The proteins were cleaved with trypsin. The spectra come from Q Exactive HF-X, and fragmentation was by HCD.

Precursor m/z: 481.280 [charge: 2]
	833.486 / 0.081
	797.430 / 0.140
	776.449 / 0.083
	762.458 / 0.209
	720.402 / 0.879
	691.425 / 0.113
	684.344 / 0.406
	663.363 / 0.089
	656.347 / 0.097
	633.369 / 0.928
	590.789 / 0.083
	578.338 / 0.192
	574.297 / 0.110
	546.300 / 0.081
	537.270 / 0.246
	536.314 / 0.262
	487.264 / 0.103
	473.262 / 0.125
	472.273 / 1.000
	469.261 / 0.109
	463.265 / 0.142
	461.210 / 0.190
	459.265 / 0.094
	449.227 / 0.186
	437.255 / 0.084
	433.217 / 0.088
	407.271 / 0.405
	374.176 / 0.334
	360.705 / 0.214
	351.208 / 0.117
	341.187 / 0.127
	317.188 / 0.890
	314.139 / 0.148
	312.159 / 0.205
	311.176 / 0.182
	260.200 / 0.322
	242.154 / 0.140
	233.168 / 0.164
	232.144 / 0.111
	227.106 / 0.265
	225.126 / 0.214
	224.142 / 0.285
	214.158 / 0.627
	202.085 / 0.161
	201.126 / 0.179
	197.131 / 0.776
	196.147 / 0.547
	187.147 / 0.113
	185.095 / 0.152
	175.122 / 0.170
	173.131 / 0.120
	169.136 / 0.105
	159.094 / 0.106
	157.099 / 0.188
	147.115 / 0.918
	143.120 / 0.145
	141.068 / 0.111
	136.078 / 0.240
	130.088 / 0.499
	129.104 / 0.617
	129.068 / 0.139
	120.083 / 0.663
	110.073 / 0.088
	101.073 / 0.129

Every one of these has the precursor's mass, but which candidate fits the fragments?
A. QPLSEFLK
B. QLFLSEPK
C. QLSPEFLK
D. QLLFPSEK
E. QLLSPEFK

C, i.e. QLSPEFLK. The counts of b and y ions that match are 5 for A, 5 for B, 10 for C, 5 for D and 5 for E.

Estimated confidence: 99%
Fragment matches: 101.073 = a1 | 120.083 = Imm-F | 129.104 = y1-H2O | 130.088 = y1-NH3 | 147.115 = y1 | 157.099 = SP-CO internal | 173.131 = LS-CO internal | 185.095 = SP internal | 201.126 = LS internal | 214.158 = a2 | 224.142 = b2-H2O | 225.126 = b2-NH3 | 227.106 = PE internal | 242.154 = b2 | 260.200 = y2 | 311.176 = b3-H2O | 312.159 = b3-NH3 | 314.139 = SPE internal | 317.188 = y5^2+ | 360.705 = y6^2+ | 374.176 = PEF internal | 407.271 = y3 | 461.210 = SPEF internal | 472.273 = precursor-H2O^2+ | 487.264 = PEFL internal | 536.314 = y4 | 537.270 = b5-H2O | 633.369 = y5 | 684.344 = b6-H2O | 720.402 = y6 | 797.430 = b7-H2O | 833.486 = y7